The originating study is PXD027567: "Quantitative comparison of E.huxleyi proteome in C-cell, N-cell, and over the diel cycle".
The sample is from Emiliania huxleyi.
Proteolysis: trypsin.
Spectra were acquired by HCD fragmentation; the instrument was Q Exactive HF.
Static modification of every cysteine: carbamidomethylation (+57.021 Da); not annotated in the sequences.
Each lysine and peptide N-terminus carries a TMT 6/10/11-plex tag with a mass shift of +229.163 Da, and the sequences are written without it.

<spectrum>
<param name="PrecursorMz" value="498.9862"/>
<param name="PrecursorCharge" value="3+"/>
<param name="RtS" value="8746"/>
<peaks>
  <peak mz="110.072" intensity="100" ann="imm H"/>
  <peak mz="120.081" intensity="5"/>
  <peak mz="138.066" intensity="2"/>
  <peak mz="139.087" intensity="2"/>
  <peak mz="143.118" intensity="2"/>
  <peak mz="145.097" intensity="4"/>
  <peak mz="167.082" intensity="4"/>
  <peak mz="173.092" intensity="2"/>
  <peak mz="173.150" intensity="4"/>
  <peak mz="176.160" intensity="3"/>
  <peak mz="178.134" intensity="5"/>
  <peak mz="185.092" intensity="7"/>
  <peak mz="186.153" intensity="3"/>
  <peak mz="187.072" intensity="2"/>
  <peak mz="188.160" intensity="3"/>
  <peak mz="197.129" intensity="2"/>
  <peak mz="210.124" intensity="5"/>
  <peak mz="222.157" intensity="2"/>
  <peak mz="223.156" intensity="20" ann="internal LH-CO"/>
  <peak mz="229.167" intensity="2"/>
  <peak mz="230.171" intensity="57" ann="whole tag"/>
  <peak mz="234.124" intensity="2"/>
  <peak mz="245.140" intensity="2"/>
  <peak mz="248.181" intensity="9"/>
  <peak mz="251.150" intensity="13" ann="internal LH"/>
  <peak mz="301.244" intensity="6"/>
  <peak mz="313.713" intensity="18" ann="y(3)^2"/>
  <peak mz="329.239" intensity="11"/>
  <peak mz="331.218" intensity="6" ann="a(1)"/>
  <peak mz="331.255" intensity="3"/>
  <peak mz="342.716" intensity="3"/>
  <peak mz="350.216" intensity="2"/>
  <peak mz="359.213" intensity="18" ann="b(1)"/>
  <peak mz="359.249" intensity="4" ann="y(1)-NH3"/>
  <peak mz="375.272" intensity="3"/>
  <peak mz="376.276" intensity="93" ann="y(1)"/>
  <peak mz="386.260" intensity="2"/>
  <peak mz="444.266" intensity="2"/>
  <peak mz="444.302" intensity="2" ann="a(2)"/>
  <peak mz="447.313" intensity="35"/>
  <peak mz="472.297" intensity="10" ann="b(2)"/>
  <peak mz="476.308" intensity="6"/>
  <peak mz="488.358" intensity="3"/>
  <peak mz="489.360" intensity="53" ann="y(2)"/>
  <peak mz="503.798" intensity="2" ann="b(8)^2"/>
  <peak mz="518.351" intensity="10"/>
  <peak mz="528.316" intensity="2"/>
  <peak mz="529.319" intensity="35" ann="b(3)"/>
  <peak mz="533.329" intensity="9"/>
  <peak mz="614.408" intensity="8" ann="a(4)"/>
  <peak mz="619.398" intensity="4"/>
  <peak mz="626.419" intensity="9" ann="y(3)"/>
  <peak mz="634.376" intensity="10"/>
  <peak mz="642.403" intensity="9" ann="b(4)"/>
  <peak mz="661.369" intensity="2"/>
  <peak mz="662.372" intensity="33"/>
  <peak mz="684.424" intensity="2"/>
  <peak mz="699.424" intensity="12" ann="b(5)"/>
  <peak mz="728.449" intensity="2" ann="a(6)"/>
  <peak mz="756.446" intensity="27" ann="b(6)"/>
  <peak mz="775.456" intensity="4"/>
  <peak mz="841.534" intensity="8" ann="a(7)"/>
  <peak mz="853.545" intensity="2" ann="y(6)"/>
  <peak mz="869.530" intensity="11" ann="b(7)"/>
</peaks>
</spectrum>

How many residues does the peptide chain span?
Residues: 10.

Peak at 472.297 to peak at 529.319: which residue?
Delta = 57.022; match: glycine (G) (residue mass 57.021).

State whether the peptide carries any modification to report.
No modifications to list.

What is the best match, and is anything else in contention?
ELGIGGLHIK (prob. 99%)

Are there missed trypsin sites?
No, none.

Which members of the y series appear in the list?
y1, y2, y3 and y6.